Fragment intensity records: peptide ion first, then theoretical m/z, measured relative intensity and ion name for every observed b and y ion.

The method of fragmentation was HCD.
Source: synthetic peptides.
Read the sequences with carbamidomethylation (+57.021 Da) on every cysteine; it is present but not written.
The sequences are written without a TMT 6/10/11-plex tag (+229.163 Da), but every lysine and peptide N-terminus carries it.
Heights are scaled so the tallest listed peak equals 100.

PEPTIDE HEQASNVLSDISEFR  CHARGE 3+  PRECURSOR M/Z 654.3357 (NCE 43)
175.119 26 y1
184.118 3 b1^2+
248.639 8 b2^2+
312.669 100 b3^2+
322.187 38 y2
326.177 2 y5^2+
348.187 47 b4^2+
367.229 41 b1
391.703 16 b5^2+
448.725 14 b6^2+
451.230 3 y3
496.272 37 b2
498.259 6 b7^2+
538.262 11 y4
624.330 21 b3
651.346 28 y5
695.367 11 b4
766.373 7 y6
782.399 6 b5
853.405 18 y7
896.442 15 b6
966.489 10 y8
995.511 2 b7
1065.557 2 y9

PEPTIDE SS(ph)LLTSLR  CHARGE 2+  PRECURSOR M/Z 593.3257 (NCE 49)
175.119 41 y1
288.203 6 y2
317.202 100 b1
375.235 4 y3
476.283 4 y4
484.201 1 b2
589.367 4 y5
702.451 2 y6

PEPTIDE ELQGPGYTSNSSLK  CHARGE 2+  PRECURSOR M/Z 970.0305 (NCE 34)
359.213 82 b1
376.276 76 y1
472.297 73 b2
489.360 20 y2
576.392 23 y3
600.355 100 b3
641.846 9 y10^2+
657.377 57 b4
663.424 23 y4
670.356 5 y11^2+
754.430 5 b5
777.467 16 y5
811.451 15 b6
864.499 31 y6
965.547 32 y7
974.514 18 b7
1075.562 11 b8
1128.610 8 y8
1162.594 3 b9
1185.631 8 y9
1282.684 22 y10
1339.706 32 y11
1363.669 3 b11
1450.701 9 b12
1467.764 8 y12
1580.848 4 y13

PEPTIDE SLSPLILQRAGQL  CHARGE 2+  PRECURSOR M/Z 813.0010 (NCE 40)
132.102 2 y1
260.160 2 y2
317.202 100 b1
430.286 59 b2
517.318 69 b3
544.320 9 y5
614.371 3 b4
619.395 8 b9^2+
654.914 1 b10^2+
672.379 13 y6
683.424 5 b11^2+
727.455 65 b5
747.454 8 b12^2+
785.463 19 y7
840.539 39 b6
898.547 11 y8
953.623 13 b7
1011.631 5 y9
1081.682 4 b8
1108.684 37 y10
1195.716 27 y11
1308.820 12 b10

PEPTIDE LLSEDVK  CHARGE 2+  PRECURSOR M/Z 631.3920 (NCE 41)
343.254 95 b1
376.276 57 y1
456.338 43 b2
475.344 100 y2
543.370 21 b3
590.371 22 y3
672.413 17 b4
719.414 11 y4
787.440 80 b5
806.446 33 y5
886.508 12 b6
919.530 29 y6